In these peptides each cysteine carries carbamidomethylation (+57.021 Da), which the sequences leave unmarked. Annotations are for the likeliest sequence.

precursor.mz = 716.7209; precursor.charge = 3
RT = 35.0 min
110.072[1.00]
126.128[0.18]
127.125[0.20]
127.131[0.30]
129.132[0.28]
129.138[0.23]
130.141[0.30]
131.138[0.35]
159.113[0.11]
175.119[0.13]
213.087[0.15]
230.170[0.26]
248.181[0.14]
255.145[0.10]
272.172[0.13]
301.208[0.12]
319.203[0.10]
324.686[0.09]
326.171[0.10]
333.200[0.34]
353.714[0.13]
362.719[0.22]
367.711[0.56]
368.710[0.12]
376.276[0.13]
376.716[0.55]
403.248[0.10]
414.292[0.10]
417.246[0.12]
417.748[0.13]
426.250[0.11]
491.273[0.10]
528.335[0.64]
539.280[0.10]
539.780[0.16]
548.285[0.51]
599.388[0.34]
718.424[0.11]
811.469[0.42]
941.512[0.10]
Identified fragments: y1 (175.12) | y2 (272.17) | y5 (599.39) | y7 (811.47) | y2-NH3 (255.15) | internal-PDL (326.17) | imm(H) (110.07)
Top hit: TKALNHSVEDIEPDLLTPR - fairly confident, 90%
PTMs: none
Elemental formula: C93H154N26O32
Monoisotopic mass: 2147.1222 Da
Error: +8.7 ppm
Explained intensity: 24%
Bonds covered: 4 of 18
Protein's organism: Homo sapiens

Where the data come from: Sample species: Homo sapiens. Human lung cancer cell line U1810 was transfected with a miR-372-3p mimic (AAGUGC seed motif) or a control siRNA, in biological triplicate. Proteome changes were measured by TMT-10plex labelling with HiRIEF fractionation to find targets of AAGUGC-microRNAs. Sample conditions: strain: U1810; material: lung cancer cell line cells; time: 32 h after transfection; method: TMT-10plex, HiRIEF, Q Exactive. Method used for fragmentation: HCD.